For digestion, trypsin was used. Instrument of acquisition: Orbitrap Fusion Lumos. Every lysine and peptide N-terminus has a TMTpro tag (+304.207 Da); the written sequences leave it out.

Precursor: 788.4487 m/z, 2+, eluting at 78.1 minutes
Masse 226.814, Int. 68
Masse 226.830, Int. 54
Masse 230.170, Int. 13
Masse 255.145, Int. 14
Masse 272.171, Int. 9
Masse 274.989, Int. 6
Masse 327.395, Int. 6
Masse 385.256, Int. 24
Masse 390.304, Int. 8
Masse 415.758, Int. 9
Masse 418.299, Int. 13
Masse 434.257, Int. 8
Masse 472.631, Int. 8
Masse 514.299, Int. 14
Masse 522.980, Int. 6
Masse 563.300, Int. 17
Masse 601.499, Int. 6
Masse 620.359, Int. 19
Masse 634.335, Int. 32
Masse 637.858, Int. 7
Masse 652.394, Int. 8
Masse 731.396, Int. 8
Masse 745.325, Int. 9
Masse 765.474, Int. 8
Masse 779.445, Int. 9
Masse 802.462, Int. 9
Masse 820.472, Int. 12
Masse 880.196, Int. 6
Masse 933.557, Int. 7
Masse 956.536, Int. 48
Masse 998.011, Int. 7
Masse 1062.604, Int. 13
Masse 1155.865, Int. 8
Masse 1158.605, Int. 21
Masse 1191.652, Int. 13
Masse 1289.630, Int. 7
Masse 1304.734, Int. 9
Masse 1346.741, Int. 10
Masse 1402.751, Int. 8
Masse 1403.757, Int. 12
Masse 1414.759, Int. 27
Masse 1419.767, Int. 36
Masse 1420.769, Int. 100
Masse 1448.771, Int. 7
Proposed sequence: LSDISLEELPR [firm]
Modifications: only the fixed ones | Elemental formula: C63[13C]7H119N15[15N]2O23 | Calculated monoisotopic mass: 1574.8840 Da | Precursor error: -0.7 ppm | Explained intensity: 33% | Bonds covered: 7 of 10 | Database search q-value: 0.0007 | Observed mass: 1574.883 Da | Stretches of unproven order: S2-D3, I4-S5, P10-R11
Annotated peaks: 956.536 -> y8; 385.256 -> y3; 1158.605 -> y10; 620.359 -> b3; 514.299 -> y4; 255.145 -> y2-NH3; 1062.604 -> b7; 1191.652 -> b8; 418.299 -> b1; 820.472 -> b5; 802.462 -> b5-H2O; 272.171 -> y2; 1304.734 -> b9; 779.445 -> parent-H2O 2+; 390.304 -> a1; 933.557 -> b6